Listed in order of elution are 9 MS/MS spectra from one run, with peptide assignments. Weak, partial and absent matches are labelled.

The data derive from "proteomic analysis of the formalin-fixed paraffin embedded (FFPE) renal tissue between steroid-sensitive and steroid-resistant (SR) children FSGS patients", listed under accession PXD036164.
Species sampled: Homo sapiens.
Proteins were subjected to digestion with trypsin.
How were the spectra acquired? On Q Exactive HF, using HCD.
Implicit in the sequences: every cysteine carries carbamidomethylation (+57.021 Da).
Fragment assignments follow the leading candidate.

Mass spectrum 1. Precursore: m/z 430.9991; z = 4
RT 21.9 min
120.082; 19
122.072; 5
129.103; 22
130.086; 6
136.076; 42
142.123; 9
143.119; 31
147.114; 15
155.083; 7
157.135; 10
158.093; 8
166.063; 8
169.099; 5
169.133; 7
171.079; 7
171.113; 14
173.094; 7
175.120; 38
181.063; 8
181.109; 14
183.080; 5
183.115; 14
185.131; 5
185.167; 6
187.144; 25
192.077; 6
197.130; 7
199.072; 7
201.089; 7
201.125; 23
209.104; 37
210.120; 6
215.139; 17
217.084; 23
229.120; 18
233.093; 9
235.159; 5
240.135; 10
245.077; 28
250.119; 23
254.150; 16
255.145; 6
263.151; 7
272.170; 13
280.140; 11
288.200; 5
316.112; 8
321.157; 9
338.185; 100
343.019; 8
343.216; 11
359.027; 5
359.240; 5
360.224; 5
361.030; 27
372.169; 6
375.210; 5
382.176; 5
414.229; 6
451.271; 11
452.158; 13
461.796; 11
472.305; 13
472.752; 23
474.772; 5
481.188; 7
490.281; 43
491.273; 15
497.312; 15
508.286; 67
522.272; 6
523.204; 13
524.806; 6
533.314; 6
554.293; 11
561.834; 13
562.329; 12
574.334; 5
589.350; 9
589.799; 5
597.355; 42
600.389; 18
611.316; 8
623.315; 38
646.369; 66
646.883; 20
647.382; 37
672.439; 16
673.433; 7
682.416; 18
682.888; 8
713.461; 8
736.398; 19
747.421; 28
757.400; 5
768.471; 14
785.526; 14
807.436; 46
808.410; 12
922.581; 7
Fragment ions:
147.114	y1
360.224	y3
672.439	y6
785.526	y7
922.581	y8
461.796	y8^2+
497.312	y9^2+
561.834	y10^2+
597.355	y11^2+
646.883	y12^2+
682.416	y13^2+
229.120	b2
129.103	y1-H2O
130.086	y1-NH3
201.125	a2
Interpretation: LDEAVAEAHLGK(me)LNVK (prob. 40%)

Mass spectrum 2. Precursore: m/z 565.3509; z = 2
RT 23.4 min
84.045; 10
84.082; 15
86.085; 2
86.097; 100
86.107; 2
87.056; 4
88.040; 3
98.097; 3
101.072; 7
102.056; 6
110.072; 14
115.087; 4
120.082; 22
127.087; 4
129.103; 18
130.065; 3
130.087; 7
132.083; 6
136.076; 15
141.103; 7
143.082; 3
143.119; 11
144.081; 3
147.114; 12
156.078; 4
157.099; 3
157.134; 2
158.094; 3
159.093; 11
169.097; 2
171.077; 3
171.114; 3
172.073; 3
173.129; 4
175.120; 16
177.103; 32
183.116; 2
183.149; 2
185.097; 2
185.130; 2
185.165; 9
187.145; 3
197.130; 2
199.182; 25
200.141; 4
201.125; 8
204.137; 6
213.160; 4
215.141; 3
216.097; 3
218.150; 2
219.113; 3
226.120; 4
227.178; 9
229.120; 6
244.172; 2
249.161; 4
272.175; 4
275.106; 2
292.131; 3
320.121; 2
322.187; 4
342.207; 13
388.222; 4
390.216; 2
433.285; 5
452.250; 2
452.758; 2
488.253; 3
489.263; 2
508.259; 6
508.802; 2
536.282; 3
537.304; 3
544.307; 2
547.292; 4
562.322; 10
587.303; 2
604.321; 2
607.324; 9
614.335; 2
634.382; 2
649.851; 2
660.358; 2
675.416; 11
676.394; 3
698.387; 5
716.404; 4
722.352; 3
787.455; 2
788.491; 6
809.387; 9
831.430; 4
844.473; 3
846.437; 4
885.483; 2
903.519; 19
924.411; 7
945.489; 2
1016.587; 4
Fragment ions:
147.114	y1
433.285	y4
562.322	y5
675.416	y6
788.491	y7
903.519	y8
1016.587	y9
508.802	y9^2+
227.178	b2
342.207	b3
129.103	y1-H2O
130.087	y1-NH3
544.307	y5-H2O
199.182	a2
84.045	immonium E-H2O
84.082	immonium K-NH3
86.097	immonium L/I
88.040	immonium D
102.056	immonium E
Interpretation: ILDLIESGK(me)K (prob. 85%)
Mass error: +10.5 ppm

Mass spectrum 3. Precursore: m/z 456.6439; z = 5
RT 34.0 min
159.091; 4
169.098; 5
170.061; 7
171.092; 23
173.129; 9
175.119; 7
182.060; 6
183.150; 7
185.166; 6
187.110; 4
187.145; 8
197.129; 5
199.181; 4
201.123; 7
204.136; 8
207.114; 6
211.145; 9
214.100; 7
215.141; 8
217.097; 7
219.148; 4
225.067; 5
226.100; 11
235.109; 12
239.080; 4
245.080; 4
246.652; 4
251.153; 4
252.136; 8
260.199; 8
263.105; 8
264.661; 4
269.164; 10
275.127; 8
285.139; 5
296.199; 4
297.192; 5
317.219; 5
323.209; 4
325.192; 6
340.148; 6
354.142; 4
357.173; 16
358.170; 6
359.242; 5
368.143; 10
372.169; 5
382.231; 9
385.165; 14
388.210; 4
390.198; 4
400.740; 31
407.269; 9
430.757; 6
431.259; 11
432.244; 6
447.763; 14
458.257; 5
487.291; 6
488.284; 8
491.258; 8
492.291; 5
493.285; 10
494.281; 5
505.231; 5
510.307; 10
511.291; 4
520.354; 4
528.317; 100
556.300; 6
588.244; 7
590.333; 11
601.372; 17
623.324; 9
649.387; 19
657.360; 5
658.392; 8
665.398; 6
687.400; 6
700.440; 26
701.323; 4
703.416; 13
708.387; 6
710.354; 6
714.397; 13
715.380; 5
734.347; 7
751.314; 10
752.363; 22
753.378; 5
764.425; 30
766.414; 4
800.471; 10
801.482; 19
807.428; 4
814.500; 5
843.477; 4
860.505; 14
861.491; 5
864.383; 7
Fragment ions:
269.164	y2
510.307	y4
382.231	y7^2+
860.505	y8
430.757	y8^2+
708.387	y13^2+
201.123	b2
701.323	b6
864.383	b7
710.354	b12^2+
251.153	y2-H2O
493.285	y4-NH3
325.192	y6-NH3^2+
843.477	y8-NH3
173.129	a2
Interpretation: LSFHTDYPALHHPPGVQLLH (prob. 55%)

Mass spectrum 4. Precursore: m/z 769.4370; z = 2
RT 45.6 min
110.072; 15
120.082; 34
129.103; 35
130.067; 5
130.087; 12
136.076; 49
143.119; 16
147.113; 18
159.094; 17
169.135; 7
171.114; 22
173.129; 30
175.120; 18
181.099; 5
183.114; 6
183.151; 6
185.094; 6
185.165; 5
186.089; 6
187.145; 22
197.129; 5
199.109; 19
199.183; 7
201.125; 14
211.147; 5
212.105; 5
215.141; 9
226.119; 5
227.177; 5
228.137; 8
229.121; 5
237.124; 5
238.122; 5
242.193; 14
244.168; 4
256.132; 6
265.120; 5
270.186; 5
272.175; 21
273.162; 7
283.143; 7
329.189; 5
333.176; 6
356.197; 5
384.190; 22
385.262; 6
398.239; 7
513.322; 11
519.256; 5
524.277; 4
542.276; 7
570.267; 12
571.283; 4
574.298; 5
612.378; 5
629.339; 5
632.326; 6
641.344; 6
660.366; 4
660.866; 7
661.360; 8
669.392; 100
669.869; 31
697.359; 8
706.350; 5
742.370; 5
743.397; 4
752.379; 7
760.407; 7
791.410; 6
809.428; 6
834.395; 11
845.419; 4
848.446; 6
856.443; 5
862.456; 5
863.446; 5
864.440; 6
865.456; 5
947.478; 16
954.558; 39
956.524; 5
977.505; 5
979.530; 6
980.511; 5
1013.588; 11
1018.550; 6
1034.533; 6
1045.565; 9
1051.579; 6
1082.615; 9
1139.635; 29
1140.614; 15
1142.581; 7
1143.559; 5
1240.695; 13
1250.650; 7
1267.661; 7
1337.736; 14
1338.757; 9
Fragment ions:
175.120	y1
272.175	y2
385.262	y3
513.322	y4
612.378	y5
669.392	y6
954.558	y8
1082.615	y9
1139.635	y10
1240.695	y11
1337.736	y12
201.125	b2
660.366	y12-H2O^2+
660.866	y12-NH3^2+
183.114	b2-H2O
752.379	b7-H2O
173.129	a2
270.186	a3
238.122	int PTG-H2O
256.132	int PTG
384.190	int PTGQ
398.239	int GVQL
570.267	int PTGQW
159.094	immonium W
Interpretation: SLPTGQWVGVQLPR (prob. 99%)
Mass error: +11.8 ppm
Peptide ends: one end was not made by the enzyme

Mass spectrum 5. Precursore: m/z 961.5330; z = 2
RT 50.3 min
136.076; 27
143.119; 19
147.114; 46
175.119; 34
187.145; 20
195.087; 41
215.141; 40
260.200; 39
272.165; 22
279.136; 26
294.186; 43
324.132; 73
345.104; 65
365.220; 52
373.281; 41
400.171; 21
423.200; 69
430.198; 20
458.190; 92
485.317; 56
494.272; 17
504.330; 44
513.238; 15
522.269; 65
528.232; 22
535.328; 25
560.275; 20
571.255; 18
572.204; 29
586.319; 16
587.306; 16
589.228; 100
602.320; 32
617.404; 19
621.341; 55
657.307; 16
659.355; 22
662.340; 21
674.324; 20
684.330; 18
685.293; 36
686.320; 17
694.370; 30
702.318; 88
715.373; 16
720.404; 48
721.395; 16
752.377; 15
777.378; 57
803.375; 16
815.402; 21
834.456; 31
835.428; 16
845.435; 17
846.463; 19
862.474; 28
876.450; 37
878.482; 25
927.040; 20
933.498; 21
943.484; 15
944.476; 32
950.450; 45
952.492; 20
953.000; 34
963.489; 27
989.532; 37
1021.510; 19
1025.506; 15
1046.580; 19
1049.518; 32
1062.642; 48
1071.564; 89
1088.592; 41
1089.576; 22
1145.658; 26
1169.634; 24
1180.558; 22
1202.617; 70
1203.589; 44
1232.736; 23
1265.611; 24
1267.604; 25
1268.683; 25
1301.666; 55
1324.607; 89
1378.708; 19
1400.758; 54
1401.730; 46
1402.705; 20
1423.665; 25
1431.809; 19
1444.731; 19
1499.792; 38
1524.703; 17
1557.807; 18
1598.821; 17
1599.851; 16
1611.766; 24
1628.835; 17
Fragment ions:
147.114	y1
294.186	y2
365.220	y3
535.328	y5
720.404	y7
834.456	y8
933.498	y9
1046.580	y10
1145.658	y11
272.165	b2
662.340	b6
777.378	b7
876.450	b8
989.532	b9
1088.592	b10
694.370	b13^2+
1444.731	b14
1557.807	b15
1628.835	b16
1071.564	b10-NH3
953.000	precursor-NH3^2+
136.076	immonium Y
Interpretation: K(me)EYGGLDVLVNNAGIAFK (prob. 85%)
Mass error: +10.7 ppm

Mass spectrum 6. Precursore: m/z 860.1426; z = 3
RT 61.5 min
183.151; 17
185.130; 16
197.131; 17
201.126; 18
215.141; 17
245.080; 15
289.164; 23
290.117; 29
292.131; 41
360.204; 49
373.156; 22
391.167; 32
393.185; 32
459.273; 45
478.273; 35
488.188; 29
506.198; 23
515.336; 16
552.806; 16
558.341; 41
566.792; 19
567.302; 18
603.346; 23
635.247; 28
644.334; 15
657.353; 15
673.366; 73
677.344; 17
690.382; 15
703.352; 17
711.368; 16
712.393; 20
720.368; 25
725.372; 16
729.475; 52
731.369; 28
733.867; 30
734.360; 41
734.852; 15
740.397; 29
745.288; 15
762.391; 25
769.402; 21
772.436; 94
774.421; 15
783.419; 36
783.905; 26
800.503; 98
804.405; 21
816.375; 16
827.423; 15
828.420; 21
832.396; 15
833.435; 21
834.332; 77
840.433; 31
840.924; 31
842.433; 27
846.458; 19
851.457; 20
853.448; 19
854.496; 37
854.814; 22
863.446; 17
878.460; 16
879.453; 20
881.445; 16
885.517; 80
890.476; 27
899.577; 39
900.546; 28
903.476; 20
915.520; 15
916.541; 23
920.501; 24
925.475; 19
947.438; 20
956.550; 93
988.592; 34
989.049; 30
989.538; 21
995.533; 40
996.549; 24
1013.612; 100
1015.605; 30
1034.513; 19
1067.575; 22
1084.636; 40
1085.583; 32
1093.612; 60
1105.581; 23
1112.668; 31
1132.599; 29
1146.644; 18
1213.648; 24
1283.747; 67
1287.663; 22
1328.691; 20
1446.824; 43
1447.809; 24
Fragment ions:
289.164	y2
515.336	y4
729.475	y6
800.503	y7
899.577	y8
1013.612	y9
1112.668	y10
1283.747	y12
1446.824	y13
1093.612	y20^2+
292.131	b3
393.185	b4
853.448	b8
995.533	b10
1132.599	b11
566.792	b11^2+
733.867	b14^2+
840.433	b16^2+
925.475	b18^2+
783.419	y14-H2O^2+
881.445	b17-NH3^2+
Interpretation: SGFTPLHIAAHYGNVNVATLLLNR (prob. 99%)
Mass error: +9.4 ppm
Peptide ends: one end was not made by the enzyme

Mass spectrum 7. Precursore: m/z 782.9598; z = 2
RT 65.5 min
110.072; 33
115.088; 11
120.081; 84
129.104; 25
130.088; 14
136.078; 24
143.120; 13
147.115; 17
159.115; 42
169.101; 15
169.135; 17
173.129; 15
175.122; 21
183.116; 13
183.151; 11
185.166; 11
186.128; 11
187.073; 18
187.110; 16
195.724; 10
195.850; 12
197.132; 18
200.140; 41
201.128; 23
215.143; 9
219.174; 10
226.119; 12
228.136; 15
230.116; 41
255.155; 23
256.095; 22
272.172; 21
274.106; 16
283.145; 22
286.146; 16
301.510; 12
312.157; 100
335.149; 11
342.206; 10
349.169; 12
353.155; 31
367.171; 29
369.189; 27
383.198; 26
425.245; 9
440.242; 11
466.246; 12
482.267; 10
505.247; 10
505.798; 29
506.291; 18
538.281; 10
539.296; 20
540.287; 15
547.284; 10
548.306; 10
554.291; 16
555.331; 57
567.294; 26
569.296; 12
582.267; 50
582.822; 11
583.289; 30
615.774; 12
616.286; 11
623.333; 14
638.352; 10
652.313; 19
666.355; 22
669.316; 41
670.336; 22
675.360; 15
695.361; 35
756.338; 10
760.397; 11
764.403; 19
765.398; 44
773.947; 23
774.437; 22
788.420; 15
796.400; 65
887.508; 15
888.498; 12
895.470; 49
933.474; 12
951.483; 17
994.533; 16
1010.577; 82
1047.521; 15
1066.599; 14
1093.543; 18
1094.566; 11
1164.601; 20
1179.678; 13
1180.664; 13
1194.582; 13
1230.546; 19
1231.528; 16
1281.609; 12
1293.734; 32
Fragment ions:
175.122	y1
272.172	y2
1010.577	y9
505.798	y9^2+
342.206	b3
555.331	b5
1066.599	b10
1179.678	b11
1293.734	b12
369.189	y3-NH3
482.267	y4-NH3
638.352	b12-H2O^2+
773.947	precursor-H2O^2+
774.437	precursor-NH3^2+
120.081	immonium F
Interpretation: (fo)-ILSGRPPLGFLNPR (prob. 35%)

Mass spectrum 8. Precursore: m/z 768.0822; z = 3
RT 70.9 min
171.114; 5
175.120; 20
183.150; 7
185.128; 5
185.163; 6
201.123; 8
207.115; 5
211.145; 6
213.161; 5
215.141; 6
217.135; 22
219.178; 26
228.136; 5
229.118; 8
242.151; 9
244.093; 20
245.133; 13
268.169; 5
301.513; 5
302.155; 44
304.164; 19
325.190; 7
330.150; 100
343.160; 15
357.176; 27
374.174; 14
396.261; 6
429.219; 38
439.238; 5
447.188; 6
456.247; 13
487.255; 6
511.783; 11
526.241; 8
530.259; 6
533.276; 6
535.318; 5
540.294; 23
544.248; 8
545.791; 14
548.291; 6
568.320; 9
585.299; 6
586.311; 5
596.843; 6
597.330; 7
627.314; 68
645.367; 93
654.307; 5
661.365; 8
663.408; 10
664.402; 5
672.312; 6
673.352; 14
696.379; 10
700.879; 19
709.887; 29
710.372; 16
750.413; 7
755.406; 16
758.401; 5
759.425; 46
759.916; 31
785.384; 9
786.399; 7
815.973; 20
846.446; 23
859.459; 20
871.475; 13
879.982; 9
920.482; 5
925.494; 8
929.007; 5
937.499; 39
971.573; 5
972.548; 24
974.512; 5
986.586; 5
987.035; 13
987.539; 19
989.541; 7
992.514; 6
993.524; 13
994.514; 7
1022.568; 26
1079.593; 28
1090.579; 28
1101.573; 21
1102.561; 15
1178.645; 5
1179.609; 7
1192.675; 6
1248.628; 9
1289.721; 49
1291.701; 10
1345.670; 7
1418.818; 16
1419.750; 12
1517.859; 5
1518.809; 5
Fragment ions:
175.120	y1
304.164	y2
530.259	y4
627.314	y5
755.406	y6
1022.568	y9
511.783	y9^2+
1079.593	y10
540.294	y10^2+
1192.675	y11
596.843	y11^2+
1289.721	y12
645.367	y12^2+
709.887	y13^2+
1517.859	y14
759.425	y14^2+
815.973	y15^2+
879.982	y16^2+
937.499	y17^2+
987.035	y18^2+
330.150	b3
429.219	b4
544.248	b5
672.312	b6
785.384	b7
700.879	y13-H2O^2+
750.413	y14-H2O^2+
871.475	y16-NH3^2+
929.007	y17-NH3^2+
526.241	b5-H2O
302.155	a3
171.114	int GL
183.150	int PL-CO
201.123	int VE-CO
211.145	int PL
213.161	int LV
229.118	int VE
242.151	int QL
244.093	int DQ
268.169	int PLG
325.190	int LGPG
343.160	int VDQ
357.176	int DQL
396.261	int PGLK
456.247	int LVDQ
987.539	y18^2+ 13C
Interpretation: (fo)-MGLVDQLVEPLGPGLKPPEER (prob. 85%)
Mass error: +9.1 ppm

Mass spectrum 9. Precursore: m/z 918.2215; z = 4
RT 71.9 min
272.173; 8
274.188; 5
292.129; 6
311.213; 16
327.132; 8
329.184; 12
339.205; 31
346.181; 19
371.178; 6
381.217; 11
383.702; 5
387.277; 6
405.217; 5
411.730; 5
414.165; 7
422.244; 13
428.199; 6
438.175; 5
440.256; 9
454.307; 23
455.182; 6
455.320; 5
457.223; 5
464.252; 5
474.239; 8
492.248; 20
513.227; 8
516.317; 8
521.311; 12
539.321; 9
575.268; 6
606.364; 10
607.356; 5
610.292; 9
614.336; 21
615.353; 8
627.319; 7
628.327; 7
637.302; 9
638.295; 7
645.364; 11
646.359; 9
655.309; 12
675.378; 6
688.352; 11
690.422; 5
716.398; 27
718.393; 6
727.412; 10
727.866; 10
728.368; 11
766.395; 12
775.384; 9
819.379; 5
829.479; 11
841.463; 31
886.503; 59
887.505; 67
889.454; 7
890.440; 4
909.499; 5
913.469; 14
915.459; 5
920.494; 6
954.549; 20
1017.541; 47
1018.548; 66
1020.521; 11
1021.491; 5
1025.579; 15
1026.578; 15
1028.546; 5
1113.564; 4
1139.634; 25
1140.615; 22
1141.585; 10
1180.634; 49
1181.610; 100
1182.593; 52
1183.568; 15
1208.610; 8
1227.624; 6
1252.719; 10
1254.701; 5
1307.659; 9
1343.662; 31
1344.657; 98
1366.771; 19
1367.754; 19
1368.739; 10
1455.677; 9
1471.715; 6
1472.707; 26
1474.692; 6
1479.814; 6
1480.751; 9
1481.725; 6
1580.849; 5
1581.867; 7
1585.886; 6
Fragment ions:
454.307	y4
614.336	y5
727.412	y6
841.463	y7
954.549	y8
1025.579	y9
1139.634	y10
1252.719	y11
1366.771	y12
1479.814	y13
440.256	b5
539.321	b6
1113.564	b11
1343.662	y25-H2O^2+
422.244	b5-H2O
521.311	b6-H2O
675.378	b8-H2O
1026.578	y9 13C
Interpretation: TVPAAVPGICFLSGGMSEEDATLNLNAINLCPLPK (prob. 90%)
Mass error: +8.6 ppm